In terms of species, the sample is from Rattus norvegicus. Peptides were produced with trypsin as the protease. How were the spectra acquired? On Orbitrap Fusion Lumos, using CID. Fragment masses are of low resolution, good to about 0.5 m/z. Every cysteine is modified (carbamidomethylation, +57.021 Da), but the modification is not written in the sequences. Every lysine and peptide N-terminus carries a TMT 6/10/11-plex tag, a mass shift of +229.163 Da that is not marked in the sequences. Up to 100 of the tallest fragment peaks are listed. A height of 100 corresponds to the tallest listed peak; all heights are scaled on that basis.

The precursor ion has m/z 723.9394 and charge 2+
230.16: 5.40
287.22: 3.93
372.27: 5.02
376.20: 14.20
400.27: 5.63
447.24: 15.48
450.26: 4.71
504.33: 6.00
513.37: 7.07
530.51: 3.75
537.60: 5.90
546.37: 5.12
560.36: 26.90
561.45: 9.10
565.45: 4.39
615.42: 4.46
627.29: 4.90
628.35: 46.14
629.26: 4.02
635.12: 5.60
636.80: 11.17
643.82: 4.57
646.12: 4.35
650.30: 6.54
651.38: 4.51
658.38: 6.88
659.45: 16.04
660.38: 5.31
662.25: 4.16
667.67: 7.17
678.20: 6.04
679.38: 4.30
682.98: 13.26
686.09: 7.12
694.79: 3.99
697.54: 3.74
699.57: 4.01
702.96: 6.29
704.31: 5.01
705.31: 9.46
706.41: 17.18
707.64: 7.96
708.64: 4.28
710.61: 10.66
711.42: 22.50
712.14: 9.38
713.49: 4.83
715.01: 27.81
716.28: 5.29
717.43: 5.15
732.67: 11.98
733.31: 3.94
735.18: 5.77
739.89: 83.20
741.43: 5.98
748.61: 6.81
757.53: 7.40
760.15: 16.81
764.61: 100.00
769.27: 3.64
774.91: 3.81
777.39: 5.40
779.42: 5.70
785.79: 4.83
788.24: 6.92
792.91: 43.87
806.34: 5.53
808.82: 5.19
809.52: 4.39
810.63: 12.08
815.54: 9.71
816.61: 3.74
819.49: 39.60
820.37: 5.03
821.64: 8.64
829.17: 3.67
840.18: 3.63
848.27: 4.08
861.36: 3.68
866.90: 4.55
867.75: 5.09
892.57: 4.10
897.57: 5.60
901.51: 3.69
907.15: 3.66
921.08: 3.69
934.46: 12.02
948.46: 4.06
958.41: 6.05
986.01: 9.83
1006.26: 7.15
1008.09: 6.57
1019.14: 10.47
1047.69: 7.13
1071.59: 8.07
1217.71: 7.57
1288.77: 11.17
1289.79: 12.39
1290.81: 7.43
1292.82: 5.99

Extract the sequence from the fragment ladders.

The precursor sits at m/z 723.9394 with charge 2+, so the neutral mass is 1445.864 Da.

y ladder from the C-terminus, baseline water + proton = 19.018:
y1 376.20: +357.18 = K(+229.16)
y3 546.37: +170.17 = a gap (could be A + V, or G + L/I, in either order)
y4 706.41: +160.04 = C(+57.02)
y5 819.49: +113.08 = L/I
y6 934.46: +114.97 = D
Delta mass, final y ion to intact peptide (MH+): 512.41 = a gap (could be P + W, after taking off the terminal +229.16, in either order)

For the b series, read from the N-terminus and start from a proton (1.007):
b1 287.22: +286.21 = G with the terminal +229.16
b2 400.27: +113.05 = L/I
b3 513.37: +113.10 = L/I
b4 628.35: +114.98 = D
b5 741.43: +113.08 = L/I
b6 901.51: +160.08 = C(+57.02)
b7 958.41: +56.90 = G
b8 1071.59: +113.18 = L/I
Subtract the last b ion from the whole peptide (MH+, less water): 357.27 = K(+229.16)

Result: GLLDICGLK, 1445.868 Da (calculated). Caveat: nothing in these steps tells L from I.

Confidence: 99%
Fragment assignments:
  287.22 b1+
  372.27 a2+
  376.20 y1+
  400.27 b2+
  513.37 b3+
  546.37 y3+
  628.35 b4+
  629.26 b4+ isotope
  706.41 y4+
  713.49 a5+
  715.01 prec-H2O++
  741.43 b5+
  819.49 y5+
  820.37 y5+ isotope
  901.51 b6+
  934.46 y6+
  958.41 b7+
  1071.59 b8+